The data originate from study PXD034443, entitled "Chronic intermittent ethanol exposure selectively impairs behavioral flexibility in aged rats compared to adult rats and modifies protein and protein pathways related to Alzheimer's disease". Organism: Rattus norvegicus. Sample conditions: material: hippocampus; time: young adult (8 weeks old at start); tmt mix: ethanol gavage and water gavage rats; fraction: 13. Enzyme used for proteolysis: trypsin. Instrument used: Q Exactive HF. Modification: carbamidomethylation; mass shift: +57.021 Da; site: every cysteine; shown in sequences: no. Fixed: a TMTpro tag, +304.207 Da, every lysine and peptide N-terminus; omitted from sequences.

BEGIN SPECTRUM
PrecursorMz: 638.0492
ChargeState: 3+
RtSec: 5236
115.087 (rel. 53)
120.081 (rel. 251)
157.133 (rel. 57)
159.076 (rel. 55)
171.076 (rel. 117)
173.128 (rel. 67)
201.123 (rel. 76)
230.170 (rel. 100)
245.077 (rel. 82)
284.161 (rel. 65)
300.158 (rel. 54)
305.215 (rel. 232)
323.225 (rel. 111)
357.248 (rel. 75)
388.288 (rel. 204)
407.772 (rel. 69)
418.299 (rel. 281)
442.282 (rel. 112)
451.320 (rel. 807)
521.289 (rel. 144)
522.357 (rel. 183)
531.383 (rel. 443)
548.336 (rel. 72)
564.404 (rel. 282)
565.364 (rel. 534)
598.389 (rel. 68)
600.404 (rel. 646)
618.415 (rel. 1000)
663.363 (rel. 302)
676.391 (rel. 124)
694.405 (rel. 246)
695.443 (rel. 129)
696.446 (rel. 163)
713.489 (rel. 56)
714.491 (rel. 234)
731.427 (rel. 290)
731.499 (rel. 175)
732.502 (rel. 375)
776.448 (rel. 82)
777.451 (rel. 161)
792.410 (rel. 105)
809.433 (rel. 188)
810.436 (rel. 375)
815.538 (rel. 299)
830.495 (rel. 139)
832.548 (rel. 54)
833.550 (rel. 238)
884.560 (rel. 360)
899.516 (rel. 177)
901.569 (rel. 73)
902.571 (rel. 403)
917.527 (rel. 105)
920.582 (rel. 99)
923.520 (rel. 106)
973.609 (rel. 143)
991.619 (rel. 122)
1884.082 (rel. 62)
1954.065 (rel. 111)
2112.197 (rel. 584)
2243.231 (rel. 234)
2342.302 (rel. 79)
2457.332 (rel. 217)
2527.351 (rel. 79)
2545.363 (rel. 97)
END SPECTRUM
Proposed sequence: LISLTSALDENK - 99%
PTMs: only the fixed ones | Molecular formula: C72[13C]14H148N16[15N]4O27 | Share of listed intensity explained: 39% | Source protein: Mitochondrial proton/calcium exchanger protein (Letm1, Q5XIN6) | Organism: Rattus norvegicus | Measured neutral mass: 1911.126 Da
Marked peaks: 451.320 [y1 +K], 565.364 [y2 +N], 694.405 [y3 +E], 809.433 [y4 +D], 418.299 [b1 +L], 531.383 [b2 +I], 618.415 [b3 +S], 731.499 [b4 +L], 832.548 [b5 +T], 548.336 [y2-NH3], 676.391 [y3-H2O], 792.410 [y4-NH3], 600.404 [b3-H2O], 713.489 [b4-H2O], 901.569 [b6-H2O], 300.158 [internal ALD], 305.215 [whole tag]